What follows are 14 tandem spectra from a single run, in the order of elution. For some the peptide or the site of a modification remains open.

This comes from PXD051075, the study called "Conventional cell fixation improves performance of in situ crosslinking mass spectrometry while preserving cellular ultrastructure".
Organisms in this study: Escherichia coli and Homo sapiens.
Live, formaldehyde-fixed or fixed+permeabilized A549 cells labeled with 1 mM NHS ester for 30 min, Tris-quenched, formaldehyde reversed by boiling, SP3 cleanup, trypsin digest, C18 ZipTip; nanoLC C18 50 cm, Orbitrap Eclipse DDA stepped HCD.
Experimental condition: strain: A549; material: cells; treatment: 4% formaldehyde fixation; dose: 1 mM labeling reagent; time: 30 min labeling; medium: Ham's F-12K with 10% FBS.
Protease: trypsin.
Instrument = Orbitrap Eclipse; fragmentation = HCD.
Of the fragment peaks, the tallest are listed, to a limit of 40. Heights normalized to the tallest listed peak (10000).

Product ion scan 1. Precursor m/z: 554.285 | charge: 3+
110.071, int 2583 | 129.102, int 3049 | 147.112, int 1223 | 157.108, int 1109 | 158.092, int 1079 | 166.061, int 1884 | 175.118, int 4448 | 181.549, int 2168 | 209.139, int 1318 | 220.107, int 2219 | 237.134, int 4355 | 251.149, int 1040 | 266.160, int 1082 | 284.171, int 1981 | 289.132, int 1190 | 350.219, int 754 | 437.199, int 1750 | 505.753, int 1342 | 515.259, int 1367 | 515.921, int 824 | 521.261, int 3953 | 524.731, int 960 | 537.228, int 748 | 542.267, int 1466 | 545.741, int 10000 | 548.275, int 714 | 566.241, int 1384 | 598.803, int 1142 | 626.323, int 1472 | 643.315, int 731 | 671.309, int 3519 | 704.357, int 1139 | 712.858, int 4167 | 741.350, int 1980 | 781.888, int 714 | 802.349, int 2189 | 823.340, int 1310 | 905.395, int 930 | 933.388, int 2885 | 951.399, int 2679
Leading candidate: VHLDKAQQN(deam)NVEHK - very likely, 95%
Peaks accounted for: 110.071 immonium H; 129.102 y1-H2O; 147.112 y1; 209.139 a2; 237.134 b2; 266.160 y2-H2O; 284.171 y2; 350.219 b3; 521.261 y13+++; 548.275 p-H2O+++; 598.803 y10++; 626.323 y5; 712.858 y12++; 741.350 y6

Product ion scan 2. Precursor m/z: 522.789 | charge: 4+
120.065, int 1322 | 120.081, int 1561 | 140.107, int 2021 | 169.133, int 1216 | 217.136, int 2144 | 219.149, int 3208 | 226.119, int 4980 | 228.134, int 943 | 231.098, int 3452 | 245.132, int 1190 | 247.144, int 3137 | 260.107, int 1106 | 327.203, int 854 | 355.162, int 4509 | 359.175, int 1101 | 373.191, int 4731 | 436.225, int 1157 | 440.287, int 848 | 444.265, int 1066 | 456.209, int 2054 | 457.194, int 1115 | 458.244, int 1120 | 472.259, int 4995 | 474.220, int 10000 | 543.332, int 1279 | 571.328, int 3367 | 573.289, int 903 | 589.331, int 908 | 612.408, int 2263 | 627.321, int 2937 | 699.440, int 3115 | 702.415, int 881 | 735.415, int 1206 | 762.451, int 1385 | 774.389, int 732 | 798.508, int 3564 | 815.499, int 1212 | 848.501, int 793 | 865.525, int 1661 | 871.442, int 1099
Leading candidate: K(prop)AHLGTALK(prop)ANPFGGASHAK - long shot, 30%; alternatively (prop)-KAHLGTALK(prop)ANPFGGASHAK - long shot, 5%; alternatively anything else - likely, 65%
Localization is not certain.
Peaks accounted for for the leading candidate: 120.081 immonium F; 436.225 y9++; 543.332 b10-H2O++; 627.321 y7; 735.415 b7; 774.389 y8; 848.501 b8; 871.442 y9

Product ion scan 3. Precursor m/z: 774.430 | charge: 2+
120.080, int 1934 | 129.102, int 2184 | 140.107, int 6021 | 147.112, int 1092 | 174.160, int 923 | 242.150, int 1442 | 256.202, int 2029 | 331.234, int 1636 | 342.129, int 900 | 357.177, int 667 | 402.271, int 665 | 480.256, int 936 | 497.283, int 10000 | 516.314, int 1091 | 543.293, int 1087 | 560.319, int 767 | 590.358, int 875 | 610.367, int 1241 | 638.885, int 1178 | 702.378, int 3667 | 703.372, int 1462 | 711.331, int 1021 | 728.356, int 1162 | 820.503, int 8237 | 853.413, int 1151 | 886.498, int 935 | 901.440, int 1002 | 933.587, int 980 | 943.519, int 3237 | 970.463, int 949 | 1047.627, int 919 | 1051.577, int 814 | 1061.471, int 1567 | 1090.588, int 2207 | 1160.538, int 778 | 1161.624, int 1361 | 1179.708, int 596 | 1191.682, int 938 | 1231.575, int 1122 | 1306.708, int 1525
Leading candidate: GK(prop)DGSNLPILPPQR - very likely, 90%
Peaks accounted for: 242.150 b2; 357.177 b3; 480.256 y4-NH3; 497.283 y4; 610.367 y5; 711.331 b7-NH3; 728.356 b7; 820.503 y7; 933.587 y8; 1047.627 y9; 1051.577 b10; 1191.682 y11; 1306.708 y12

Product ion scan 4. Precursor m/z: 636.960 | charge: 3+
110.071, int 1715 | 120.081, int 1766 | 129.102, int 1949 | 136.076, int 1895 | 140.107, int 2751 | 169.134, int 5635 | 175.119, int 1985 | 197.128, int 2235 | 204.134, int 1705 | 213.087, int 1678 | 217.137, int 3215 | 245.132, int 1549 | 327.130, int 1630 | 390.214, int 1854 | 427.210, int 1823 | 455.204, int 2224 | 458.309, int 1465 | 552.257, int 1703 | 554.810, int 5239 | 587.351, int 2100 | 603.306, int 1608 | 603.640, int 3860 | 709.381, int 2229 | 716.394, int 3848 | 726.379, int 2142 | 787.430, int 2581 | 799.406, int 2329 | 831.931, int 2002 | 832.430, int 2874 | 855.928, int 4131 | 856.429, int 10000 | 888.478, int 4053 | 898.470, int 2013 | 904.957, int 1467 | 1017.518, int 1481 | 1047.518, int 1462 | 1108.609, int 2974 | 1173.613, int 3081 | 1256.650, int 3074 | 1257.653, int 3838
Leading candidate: MEDSVGC(cam)LETAEEVK(prop)R - toss-up, 40%; alternatively anything else - toss-up, 60%
Peaks accounted for: 175.119 y1; 458.309 y3; 587.351 y4; 716.394 y5; 787.430 y6; 888.478 y7; 1017.518 y8

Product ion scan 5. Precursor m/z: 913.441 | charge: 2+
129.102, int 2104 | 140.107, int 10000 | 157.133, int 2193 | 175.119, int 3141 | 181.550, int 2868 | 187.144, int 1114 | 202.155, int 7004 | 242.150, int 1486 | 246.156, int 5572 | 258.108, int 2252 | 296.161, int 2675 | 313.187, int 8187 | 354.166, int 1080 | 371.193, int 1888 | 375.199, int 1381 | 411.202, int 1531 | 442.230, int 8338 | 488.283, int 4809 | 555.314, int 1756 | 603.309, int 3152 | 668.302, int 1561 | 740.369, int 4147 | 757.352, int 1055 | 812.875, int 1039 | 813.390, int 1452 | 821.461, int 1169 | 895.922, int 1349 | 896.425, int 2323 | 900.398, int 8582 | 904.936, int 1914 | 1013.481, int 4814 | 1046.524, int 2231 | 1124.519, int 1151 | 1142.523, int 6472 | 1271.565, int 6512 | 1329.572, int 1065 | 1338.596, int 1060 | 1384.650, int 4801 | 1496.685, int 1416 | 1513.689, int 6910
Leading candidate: K(prop)QELEEIC(cam)HDLEAR - very likely, 85%; alternatively anything else - long shot, 15%
Peaks accounted for: 157.133 a1; 175.119 y1; 246.156 y2; 258.108 int. QE; 296.161 b2-NH3; 313.187 b2; 371.193 int. QEL; 375.199 y3; 442.230 b3; 488.283 y4; 555.314 b4; 603.309 y5; 740.369 y6; 757.352 y12++; 813.390 b6; 900.398 y7; 1013.481 y8; 1124.519 y9-H2O; 1142.523 y9; 1271.565 y10; 1338.596 b10; 1384.650 y11; 1513.689 y12

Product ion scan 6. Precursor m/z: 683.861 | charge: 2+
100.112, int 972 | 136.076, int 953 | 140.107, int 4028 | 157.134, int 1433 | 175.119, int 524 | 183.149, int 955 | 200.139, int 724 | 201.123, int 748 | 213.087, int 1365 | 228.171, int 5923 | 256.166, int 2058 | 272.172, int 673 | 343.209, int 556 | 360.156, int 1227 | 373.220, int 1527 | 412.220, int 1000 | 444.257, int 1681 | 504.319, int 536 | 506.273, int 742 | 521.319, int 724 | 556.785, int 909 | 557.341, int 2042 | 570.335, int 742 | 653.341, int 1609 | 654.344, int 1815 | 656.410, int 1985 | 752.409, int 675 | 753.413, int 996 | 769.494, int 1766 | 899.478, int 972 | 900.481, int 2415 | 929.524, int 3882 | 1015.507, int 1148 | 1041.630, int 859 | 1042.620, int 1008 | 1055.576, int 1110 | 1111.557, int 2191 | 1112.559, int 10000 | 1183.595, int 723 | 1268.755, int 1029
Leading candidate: K(prop)APDFVFYAPR - very likely, 85%; alternatively anything else - long shot, 15%
Peaks accounted for: 136.076 immonium Y; 157.134 a1; 175.119 y1; 228.171 a2; 256.166 b2; 272.172 y2; 343.209 y3; 360.156 int. PDF; 506.273 y4; 653.341 y5; 752.409 y6; 899.478 y7; 1111.557 y9

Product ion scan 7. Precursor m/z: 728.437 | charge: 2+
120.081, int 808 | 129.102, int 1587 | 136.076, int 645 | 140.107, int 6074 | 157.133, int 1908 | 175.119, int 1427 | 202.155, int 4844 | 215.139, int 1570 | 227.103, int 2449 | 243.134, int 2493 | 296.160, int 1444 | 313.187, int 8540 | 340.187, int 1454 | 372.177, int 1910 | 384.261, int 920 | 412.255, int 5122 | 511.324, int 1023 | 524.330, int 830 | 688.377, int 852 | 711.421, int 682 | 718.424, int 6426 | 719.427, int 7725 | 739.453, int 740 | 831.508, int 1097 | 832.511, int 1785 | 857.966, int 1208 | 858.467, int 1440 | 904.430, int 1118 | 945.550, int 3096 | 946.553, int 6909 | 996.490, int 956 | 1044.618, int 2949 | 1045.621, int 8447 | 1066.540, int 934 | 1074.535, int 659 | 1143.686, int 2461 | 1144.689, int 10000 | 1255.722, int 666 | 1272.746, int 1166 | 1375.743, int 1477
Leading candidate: K(prop)QVVNIPSFIVR - very likely, 90%
Peaks accounted for: 120.081 immonium F; 157.133 a1; 175.119 y1; 296.160 b2-NH3; 313.187 b2; 384.261 a3; 412.255 b3; 511.324 b4; 718.424 y6; 719.427 p-H2O++; 831.508 y7; 945.550 y8; 1044.618 y9; 1143.686 y10

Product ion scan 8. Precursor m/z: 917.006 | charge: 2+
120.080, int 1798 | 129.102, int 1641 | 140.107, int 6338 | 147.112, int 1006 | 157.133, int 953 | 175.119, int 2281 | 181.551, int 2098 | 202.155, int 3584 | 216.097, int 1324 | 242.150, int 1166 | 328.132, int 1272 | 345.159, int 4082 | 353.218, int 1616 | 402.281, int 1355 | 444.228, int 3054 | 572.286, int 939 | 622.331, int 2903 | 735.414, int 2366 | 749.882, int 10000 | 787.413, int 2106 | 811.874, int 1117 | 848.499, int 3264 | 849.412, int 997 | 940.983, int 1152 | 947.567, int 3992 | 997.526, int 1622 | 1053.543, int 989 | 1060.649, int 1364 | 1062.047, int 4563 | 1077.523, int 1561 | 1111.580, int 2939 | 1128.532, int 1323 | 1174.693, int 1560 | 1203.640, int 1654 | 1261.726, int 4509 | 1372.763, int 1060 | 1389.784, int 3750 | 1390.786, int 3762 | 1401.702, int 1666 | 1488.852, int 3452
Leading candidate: K(prop)C(cam)VQSNIVLLTQAFR - very likely, 85%; alternatively anything else - long shot, 15%
Peaks accounted for: 120.080 immonium F; 157.133 a1; 175.119 y1; 216.097 int. QS; 328.132 b2-NH3; 345.159 b2; 444.228 b3; 572.286 b4; 622.331 y5; 735.414 y6; 848.499 y7; 947.567 y8; 1060.649 y9; 1174.693 y10; 1261.726 y11; 1372.763 y12-NH3; 1389.784 y12; 1390.786 y12 isotope; 1488.852 y13

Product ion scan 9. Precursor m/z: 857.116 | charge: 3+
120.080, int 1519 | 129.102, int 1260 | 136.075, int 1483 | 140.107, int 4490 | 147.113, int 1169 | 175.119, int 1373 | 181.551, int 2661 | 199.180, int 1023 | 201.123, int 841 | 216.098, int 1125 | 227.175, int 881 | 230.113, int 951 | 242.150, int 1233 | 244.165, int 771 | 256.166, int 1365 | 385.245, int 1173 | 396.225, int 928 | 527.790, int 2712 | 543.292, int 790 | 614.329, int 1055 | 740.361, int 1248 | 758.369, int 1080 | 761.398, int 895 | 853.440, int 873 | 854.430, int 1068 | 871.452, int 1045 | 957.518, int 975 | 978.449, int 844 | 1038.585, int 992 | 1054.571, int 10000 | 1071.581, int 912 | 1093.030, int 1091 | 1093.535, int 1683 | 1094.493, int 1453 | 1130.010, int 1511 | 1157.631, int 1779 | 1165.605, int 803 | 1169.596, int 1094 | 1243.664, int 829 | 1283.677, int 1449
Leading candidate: NTGTEAK(prop)IQSTVTQPGGK(prop)FAFFK - long shot, 35%; alternatively anything else - likely, 65%
Peaks accounted for: 120.080 immonium F; 129.102 y1-H2O; 147.113 y1; 201.123 int. TV; 216.098 b2; 230.113 int. TQ; 242.150 int. IQ; 256.166 int. AK(prop); 396.225 int. PGGK(prop); 527.790 y9++; 543.292 int. PGGK(prop)F; 614.329 int. PGGK(prop)FA; 740.361 b7-H2O; 758.369 b7; 853.440 b8-H2O; 854.430 b8-NH3; 871.452 b8; 957.518 y8; 1054.571 y9; 1165.605 y10-NH3; 1283.677 y11

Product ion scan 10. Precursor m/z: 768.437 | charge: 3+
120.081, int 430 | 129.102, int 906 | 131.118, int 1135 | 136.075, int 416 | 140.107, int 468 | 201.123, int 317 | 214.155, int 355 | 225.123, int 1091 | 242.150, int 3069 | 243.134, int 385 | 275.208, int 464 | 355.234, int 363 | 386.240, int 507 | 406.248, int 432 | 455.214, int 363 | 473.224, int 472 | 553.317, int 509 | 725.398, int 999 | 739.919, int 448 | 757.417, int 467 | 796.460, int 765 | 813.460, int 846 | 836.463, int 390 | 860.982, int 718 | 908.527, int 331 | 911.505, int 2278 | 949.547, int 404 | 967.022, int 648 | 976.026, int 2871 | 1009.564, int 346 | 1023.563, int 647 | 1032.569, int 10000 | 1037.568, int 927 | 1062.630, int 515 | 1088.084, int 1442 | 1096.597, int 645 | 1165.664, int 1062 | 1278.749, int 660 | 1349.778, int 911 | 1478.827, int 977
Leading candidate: ATISNDGATILK(prop)LLDVVHPAAK - long shot, 35%; alternatively anything else - likely, 65%
Peaks accounted for: 129.102 y1-H2O; 201.123 y2-NH3; 386.240 y4; 836.463 y8; 949.547 y9; 1009.564 y19++; 1062.630 y10

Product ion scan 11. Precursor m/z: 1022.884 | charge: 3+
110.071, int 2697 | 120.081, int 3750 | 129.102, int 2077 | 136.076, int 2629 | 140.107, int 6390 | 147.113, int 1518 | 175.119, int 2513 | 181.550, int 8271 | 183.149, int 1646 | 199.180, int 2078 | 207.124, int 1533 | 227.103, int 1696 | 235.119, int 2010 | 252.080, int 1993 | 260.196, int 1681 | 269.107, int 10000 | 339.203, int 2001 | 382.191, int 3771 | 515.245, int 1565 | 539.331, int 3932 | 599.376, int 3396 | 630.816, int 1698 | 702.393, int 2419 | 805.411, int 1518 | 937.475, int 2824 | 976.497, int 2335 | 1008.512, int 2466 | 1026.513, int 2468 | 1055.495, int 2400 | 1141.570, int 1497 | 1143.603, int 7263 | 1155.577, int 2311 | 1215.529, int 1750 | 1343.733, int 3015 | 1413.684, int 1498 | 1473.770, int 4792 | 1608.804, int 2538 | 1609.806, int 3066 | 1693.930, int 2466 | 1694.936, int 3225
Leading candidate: MHITDMK(prop)LPHLPGLEDLGIQATPLELK - long shot, 30%; alternatively anything else - likely, 70%
Peaks accounted for: 110.071 immonium H; 129.102 y1-H2O; 147.113 y1; 260.196 y2; 269.107 b2; 382.191 b3; 599.376 y5; 630.816 b10++; 1008.512 b8-H2O; 1026.513 b8; 1693.930 y16; 1694.936 y16 isotope

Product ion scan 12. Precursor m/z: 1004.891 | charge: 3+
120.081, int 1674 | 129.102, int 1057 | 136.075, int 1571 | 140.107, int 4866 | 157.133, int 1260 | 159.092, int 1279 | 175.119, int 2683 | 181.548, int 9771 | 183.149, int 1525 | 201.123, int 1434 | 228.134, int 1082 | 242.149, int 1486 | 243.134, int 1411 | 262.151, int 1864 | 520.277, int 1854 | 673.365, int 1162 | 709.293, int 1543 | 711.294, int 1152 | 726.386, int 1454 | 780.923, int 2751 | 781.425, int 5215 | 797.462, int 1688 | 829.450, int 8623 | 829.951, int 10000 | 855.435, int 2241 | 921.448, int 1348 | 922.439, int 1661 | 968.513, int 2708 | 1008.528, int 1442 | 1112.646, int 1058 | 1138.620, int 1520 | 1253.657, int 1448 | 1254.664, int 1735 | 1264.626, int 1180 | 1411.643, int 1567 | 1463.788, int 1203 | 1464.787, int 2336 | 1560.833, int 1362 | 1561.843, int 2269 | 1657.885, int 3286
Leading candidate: LGGIGQFLAK(prop)AIEPPPLDAVIEAEHTLR isolated at M+1 - toss-up, 40%; alternatively anything else - toss-up, 60%
Peaks accounted for: 120.081 immonium F; 175.119 y1; 228.134 b3; 520.277 int. PPPLD; 673.365 b7; 726.386 y6; 780.923 y14++; 781.425 y14++ isotope; 829.450 y15++; 829.951 y15++ isotope; 855.435 y7; 968.513 y8; 1112.646 b11; 1138.620 y10; 1253.657 y11; 1254.664 y11 isotope; 1463.788 y13; 1464.787 y13 isotope; 1560.833 y14; 1561.843 y14 isotope; 1657.885 y15

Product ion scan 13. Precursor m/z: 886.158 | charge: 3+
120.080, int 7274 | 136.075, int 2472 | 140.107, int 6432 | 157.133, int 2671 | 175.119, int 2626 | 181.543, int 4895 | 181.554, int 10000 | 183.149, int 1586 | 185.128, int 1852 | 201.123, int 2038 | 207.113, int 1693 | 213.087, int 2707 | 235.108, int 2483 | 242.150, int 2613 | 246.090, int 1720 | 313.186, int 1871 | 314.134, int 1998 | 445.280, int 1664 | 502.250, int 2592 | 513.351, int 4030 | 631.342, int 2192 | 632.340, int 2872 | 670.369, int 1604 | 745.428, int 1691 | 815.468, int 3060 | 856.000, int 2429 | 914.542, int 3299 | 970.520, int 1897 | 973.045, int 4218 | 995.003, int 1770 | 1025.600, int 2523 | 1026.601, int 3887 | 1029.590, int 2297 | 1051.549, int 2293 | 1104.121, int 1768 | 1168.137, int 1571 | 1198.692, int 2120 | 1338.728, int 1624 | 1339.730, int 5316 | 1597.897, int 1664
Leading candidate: AYAALAALEK(prop)LFPDTPLALDANK(prop)K - long shot, 25%; alternatively AYAALAALEK(prop)LFPDTPLALDANKK(prop) - long shot, 15%; alternatively anything else - toss-up, 60%
Localization is not certain.
Peaks accounted for for the leading candidate: 120.080 immonium F; 136.075 immonium Y; 207.113 a2; 235.108 b2; 314.134 int. PDT; 445.280 y3; 631.342 y5; 632.340 b7; 745.428 b8; 815.468 y7; 1025.600 y9; 1338.728 y12

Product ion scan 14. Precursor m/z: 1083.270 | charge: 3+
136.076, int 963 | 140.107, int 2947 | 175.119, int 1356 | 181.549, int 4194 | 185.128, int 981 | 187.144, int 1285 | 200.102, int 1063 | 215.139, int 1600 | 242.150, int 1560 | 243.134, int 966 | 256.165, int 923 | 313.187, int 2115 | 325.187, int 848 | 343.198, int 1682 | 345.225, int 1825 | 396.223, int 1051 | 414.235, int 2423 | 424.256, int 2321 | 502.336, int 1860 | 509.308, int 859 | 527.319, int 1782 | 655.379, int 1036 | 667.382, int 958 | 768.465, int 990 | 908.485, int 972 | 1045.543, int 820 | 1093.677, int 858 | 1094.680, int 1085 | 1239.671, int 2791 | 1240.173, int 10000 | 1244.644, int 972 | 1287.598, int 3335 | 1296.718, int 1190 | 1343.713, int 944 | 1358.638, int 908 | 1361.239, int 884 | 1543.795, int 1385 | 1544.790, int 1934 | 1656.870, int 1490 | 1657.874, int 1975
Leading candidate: TLQALQIPAAK(prop)LEGVLAEVAQHYQDTLIR isolated at M+2 - very likely, 90%
Peaks accounted for: 136.076 immonium Y; 175.119 y1; 187.144 a2; 215.139 b2; 313.187 int. LQA; 325.187 b3-H2O; 343.198 b3; 396.223 b4-H2O; 414.235 b4; 424.256 int. PAAK(prop); 502.336 y4; 509.308 b5-H2O; 527.319 b5; 655.379 b6; 768.465 b7; 908.485 y7; 1045.543 y8; 1239.671 y22++; 1240.173 y22++ isotope; 1244.644 y10; 1343.713 y11; 1543.795 y13; 1544.790 y13 isotope; 1656.870 y14; 1657.874 y14 isotope